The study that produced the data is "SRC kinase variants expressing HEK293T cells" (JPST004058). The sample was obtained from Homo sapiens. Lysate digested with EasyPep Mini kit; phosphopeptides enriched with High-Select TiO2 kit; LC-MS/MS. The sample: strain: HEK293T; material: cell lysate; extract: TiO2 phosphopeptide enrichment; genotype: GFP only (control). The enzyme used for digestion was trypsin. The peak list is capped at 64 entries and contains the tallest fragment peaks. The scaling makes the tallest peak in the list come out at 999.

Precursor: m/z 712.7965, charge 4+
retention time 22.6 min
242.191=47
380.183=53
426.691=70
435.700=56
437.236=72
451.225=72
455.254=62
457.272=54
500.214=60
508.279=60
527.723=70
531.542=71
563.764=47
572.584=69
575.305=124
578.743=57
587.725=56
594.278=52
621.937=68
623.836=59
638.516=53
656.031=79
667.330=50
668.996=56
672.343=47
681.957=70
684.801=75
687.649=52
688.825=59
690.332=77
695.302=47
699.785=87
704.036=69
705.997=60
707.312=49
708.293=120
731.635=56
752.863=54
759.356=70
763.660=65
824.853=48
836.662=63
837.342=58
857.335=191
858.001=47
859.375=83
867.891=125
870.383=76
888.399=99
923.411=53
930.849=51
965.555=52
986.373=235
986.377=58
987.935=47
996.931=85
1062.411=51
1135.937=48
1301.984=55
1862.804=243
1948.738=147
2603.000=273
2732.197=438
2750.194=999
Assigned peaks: y5 575.31 | y6 +D 690.33 | y7 +S(ph) 857.34 | y8 +E 986.37 | y16 2+ 930.85 | b2 +IK 242.19 | b5 +WDE 672.34 | b7 2+ +QT 451.23 | b16 1862.80 | b22 2603.00 | y7-H3PO4 759.36 | y7-H3PO4 2+ 380.18 | y8-H3PO4 888.40 | y15-H3PO4 2+ 824.85 | prec-H2O 4+ 708.29
Likeliest peptide: IKWDEQTSNTKGDDDEES(ph)DEEAVK (strong)
Modified residues: phosphorylation on S18; Formula: C113H175N30O54P; Precursor error: -1.4 ppm; Cleavages seen: 9 of 23; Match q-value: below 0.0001; Protein's organism: Homo sapiens; Neutral mass: 2847.157 Da; Stretches of unproven order: I1-K2, W3-E5, Q6-T7, N9-E16, E20-A22, V23-K24